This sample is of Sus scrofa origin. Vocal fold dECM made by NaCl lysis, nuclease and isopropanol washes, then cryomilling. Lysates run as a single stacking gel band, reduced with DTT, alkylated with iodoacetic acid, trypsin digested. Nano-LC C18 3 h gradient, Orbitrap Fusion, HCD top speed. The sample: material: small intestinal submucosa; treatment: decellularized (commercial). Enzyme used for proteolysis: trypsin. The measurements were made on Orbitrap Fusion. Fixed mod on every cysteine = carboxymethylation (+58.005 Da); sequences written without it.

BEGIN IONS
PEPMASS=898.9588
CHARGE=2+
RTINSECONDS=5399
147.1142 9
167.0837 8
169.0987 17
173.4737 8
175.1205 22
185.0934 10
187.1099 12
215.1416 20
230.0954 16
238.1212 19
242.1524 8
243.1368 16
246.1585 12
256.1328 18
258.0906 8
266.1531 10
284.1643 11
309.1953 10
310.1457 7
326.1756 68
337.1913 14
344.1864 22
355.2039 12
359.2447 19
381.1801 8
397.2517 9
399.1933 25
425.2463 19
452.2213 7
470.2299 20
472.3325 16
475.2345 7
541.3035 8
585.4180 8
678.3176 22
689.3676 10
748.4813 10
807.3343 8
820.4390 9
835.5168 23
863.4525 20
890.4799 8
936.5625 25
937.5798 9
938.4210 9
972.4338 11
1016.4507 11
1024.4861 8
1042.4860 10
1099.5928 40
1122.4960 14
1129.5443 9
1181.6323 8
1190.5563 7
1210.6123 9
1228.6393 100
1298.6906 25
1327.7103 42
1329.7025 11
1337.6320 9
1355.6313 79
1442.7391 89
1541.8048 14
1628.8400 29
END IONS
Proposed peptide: APSVDVEM(diox)TSYLLLAR
Confidence: 90%
Could also be: none
Modified residues: dioxidation on M8
Share of listed intensity explained: 55%
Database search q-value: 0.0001
Precursor neutral mass: 1795.903 Da
Residues the ladder does not order: none
Marked peaks: 175.1205 (y1), 246.1585 (y2), 359.2447 (y3), 472.3325 (y4), 585.4180 (y5), 748.4813 (y6), 835.5168 (y7), 936.5625 (y8), 1099.5928 (y9), 1228.6393 (y10), 1327.7103 (y11), 1442.7391 (y12), 1541.8048 (y13), 1628.8400 (y14), 863.4525 (y15^2), 169.0987 (b2), 256.1328 (b3), 355.2039 (b4), 470.2299 (b5), 238.1212 (b3-18), 337.1913 (b4-18), 452.2213 (b5-18), 167.0837 (PS-18 internal), 185.0934 (PS internal), 187.1099 (SV internal), 266.1531 (PSV-18 internal), 284.1643 (PSV internal), 399.1933 (PSVD internal)